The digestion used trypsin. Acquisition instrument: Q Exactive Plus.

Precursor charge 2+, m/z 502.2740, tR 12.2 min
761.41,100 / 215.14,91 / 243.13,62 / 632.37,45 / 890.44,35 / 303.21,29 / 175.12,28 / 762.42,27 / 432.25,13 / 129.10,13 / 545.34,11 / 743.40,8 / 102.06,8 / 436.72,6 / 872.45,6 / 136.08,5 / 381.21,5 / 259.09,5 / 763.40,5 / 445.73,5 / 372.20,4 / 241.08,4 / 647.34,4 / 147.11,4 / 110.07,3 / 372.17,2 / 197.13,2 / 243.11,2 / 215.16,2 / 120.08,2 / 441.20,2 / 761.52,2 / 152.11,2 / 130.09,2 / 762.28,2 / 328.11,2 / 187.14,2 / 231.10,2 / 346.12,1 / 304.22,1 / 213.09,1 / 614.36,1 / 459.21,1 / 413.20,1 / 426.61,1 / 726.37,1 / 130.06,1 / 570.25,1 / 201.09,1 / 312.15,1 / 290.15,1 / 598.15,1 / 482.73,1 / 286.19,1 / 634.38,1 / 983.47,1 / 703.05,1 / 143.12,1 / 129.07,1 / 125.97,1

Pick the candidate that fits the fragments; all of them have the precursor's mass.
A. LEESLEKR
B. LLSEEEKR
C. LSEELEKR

Answer: A

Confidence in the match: very high
Labelled peaks: immonium E = 102.06, y1 = 175.12, a2 = 215.14, internal EE-CO = 231.10, internal EE-H2O = 241.08, b2 = 243.13, internal EE = 259.09, y2-NH3 = 286.19, y2 = 303.21, internal EES-H2O = 328.11, internal EES = 346.12, b3 = 372.17, y6-H2O(2+) = 372.20, y6(2+) = 381.21, y3 = 432.25, y7-H2O(2+) = 436.72, b4-H2O = 441.20, y7(2+) = 445.73, b4 = 459.21, y4 = 545.34, y5-H2O = 614.36, y5 = 632.37, y6-H2O = 743.40, y6 = 761.41, y7-H2O = 872.45, y7 = 890.44